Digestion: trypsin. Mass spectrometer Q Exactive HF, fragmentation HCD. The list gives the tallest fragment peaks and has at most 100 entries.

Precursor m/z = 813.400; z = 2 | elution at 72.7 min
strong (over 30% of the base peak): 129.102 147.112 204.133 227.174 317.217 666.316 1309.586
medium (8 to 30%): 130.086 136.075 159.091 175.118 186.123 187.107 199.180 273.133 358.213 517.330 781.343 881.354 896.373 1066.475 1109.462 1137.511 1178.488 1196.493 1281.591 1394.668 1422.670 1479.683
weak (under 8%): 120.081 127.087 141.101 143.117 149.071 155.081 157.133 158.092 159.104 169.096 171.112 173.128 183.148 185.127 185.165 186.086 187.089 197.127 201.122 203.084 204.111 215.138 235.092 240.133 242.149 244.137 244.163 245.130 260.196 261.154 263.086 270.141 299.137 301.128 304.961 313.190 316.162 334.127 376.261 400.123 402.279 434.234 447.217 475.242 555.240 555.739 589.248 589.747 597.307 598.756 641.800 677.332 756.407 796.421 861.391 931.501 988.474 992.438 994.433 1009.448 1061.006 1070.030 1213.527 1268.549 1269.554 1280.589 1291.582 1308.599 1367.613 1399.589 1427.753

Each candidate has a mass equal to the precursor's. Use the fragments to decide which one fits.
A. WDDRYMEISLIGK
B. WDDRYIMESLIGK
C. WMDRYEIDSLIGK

C, which is WMDRYEIDSLIGK. Ion types: b and y; matched: 11 for A, 11 for B and 14 for C.

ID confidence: 0.99
Annotated peaks: y1+ (147.112); y2+ (204.133); y3+ (317.217); y5+ (517.330); b4+ (589.248); b6+ (881.354); b7+ (994.433); b8+ (1109.462); b8++ (555.240); b9+ (1196.493); b9++ (598.756); b10+ (1309.586); b11+ (1422.670); b12+ (1479.683); y1-H2O+ (129.102); y1-NH3+ (130.086); y2-H2O+ (186.123); y2-NH3+ (187.107); b9-H2O+ (1178.488); b9-H2O++ (589.747); b10-H2O+ (1291.582); a10+ (1281.591); a11+ (1394.668); internal IG-CO (143.117); internal IG (171.112); internal SL-CO (173.128); internal LI-CO (199.180); internal SL (201.122); internal LI (227.174); imm. Y (136.075); imm. W (159.091); b8++ isotope (555.739)